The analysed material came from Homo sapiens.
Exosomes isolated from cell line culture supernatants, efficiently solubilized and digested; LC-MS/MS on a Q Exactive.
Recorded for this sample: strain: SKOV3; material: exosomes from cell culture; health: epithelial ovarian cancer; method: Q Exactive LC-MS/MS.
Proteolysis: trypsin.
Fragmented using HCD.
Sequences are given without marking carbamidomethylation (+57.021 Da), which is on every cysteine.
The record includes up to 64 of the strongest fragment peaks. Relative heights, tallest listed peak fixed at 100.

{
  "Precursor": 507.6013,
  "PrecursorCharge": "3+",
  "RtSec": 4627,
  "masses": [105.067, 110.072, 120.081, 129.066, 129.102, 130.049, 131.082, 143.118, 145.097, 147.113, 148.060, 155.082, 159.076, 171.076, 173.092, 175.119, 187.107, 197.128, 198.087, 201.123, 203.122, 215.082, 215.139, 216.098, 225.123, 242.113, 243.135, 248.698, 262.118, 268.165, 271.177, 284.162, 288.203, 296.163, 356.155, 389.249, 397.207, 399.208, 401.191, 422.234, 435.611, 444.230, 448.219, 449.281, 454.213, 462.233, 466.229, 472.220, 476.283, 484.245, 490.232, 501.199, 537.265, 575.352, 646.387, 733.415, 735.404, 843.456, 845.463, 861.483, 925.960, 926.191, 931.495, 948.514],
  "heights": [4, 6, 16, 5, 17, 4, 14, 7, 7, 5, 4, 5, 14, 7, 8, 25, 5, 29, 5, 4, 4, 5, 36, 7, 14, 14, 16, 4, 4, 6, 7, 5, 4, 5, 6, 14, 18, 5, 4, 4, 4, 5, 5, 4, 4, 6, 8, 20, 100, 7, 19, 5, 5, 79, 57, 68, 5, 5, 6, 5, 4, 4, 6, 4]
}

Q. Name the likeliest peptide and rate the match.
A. {"ELATSASQSAVSTLR": "almost certain, 99%"}

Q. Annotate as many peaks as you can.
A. {"SA-CO internal": 131.082, "AT-CO internal": 145.097, "AT-H2O internal": 155.082, "SA internal": 159.076, "AT internal": 173.092, "y1": 175.119, "VS internal": 187.107, "SQ-H2O internal": 198.087, "a2": 215.139, "SQ internal": 216.098, "b2-H2O": 225.123, "b2": 243.135, "y2-NH3": 271.177, "y2": 288.203, "b3-H2O": 296.163, "y3": 389.249, "b4-H2O": 397.207, "y8-H2O 2+": 422.234, "y4": 476.283, "b5-H2O": 484.245, "y5": 575.352, "y6": 646.387, "y7": 733.415, "y8": 861.483, "y9-NH3": 931.495, "y9": 948.514}

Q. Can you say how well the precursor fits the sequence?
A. Theoretical m/z = 507.6020, thus error = -1.4 ppm.

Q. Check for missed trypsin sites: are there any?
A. No.